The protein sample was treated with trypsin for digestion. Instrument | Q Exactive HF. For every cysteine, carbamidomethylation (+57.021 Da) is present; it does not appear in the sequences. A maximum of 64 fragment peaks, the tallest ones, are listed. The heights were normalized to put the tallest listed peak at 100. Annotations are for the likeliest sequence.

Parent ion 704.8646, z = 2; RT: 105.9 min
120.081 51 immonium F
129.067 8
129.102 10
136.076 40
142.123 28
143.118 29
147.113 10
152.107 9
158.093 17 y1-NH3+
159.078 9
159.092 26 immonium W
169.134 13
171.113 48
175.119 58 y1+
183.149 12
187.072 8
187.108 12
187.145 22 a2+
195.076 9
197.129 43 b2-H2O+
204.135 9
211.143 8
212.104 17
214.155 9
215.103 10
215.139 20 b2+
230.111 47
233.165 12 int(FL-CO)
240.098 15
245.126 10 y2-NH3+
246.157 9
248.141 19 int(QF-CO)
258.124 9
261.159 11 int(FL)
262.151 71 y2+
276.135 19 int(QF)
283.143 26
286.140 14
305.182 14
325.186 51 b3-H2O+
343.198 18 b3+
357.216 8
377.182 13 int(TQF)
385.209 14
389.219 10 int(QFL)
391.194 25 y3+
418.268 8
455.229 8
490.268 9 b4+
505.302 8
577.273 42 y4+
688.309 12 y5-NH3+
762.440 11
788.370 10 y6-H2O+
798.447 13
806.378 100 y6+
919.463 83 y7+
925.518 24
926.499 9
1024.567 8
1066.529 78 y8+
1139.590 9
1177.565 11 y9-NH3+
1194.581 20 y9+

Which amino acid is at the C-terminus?
It is arginine (R).

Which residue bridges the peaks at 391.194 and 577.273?
The residue mass of tryptophan (W) is 186.079, which matches the gap of 186.079.

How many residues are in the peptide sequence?
Residues: 11.

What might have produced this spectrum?
1. LTQFLTQWESR - near certain
Likely also present: VAVDVYGSLSLTGK (2+), giving y1+ 147.113, b2+ 171.113, y2+ 204.135, y3+ 305.182, b4+ 385.209, y4+ 418.268, y8+ 762.440, y10+ 1024.567, y11+ 1139.590